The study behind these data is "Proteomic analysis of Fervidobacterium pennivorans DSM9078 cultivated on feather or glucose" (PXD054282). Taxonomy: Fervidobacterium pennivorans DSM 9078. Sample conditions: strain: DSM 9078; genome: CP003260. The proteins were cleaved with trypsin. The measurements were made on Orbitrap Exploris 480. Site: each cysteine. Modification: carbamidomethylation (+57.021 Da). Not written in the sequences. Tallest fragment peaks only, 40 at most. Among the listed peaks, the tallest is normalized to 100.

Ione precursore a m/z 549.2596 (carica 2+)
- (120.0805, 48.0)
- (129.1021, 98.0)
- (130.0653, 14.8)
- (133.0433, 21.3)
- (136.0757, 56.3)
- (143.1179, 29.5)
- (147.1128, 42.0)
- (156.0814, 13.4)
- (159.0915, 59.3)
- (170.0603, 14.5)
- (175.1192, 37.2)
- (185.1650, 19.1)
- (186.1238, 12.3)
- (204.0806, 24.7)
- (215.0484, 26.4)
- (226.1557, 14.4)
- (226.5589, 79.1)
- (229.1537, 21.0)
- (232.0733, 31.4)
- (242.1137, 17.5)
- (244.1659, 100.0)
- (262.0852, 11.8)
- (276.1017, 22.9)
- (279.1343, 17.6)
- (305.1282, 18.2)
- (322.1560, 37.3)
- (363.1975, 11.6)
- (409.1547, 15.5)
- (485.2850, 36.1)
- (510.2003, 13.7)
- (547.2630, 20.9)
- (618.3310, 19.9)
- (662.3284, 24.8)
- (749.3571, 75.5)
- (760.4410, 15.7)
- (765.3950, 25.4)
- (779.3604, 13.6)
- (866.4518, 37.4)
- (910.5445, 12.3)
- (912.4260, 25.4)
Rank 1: ACTFCTIPK
Estimated probability: 99%
PTMs: only the fixed ones
Molecular formula: C47H76N12O14S2
Mass error: +0.1 ppm
Share of listed intensity explained: 41%
Taxon: Fervidobacterium pennivorans
Observed mass: 1096.505 Da
Residues whose order the peaks leave open: A1-C2, C5-I7
Peaks accounted for:
120.0805  Imm-F
129.1021  y1-H2O
133.0433  Imm-C(cam)
147.1128  y1
204.0806  a2
226.1557  y2-H2O
232.0733  b2
244.1659  y2
305.1282  a3
409.1547  int. CTF
510.2003  int. TFCT
618.3310  y5
765.3950  y6
866.4518  y7